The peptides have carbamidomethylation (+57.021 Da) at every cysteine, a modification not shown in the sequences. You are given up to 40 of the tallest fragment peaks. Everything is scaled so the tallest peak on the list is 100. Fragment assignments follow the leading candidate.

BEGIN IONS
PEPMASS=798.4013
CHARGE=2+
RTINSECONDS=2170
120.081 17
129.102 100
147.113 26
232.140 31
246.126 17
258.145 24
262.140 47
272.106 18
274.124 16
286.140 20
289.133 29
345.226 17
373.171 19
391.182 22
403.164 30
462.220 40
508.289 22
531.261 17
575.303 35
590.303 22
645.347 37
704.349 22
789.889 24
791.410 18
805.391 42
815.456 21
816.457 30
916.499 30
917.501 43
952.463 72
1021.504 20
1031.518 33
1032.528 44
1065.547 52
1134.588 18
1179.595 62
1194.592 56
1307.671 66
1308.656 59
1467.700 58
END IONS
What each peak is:
y1 +K: 147.113
y2 +D: 262.140
y3 +E: 391.182
y4 +A: 462.220
y5 +L: 575.303
y6 +E: 704.349
y7 +T: 805.391
y8 +F: 952.463
y9 +L: 1065.547
y10 +E: 1194.592
y11 +L: 1307.671
y12 +C: 1467.700
b2 +KC: 289.133
b4 +LE: 531.261
b6 +LF: 791.410
b8 +TE: 1021.504
b9 +L: 1134.588
y1-H2O: 129.102
y3-H2O: 373.171
b2-NH3: 272.106
precursor-NH3++: 789.889
CL-CO internal: 246.126
CL internal: 274.124
CLE internal: 403.164
imm(F): 120.081
Peptide: KCLELFTELAEDK
Assignment confidence: 0.99
Competing matches: none
PTMs: only the fixed ones
Molecular formula: C70H114N16O24S
Theoretical neutral mass: 1594.7913 Da
Matched intensity: 64%
Backbone bonds with an ion: 12 of 12
Protein: Heat shock protein HSP 90-alpha (HSP90AA1, P07900)
Position in protein: 419-431
Organism: Homo sapiens
Order not fixed by the main ion series: none

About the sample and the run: The sample originates from Homo sapiens. Experimental condition: run type: fraction series; strain: Hep3B; material: cells; health: hepatocellular carcinoma; method: Q Exactive, data-dependent LC-MS/MS; fraction: fraction 4. MS/MS fragmentation: HCD.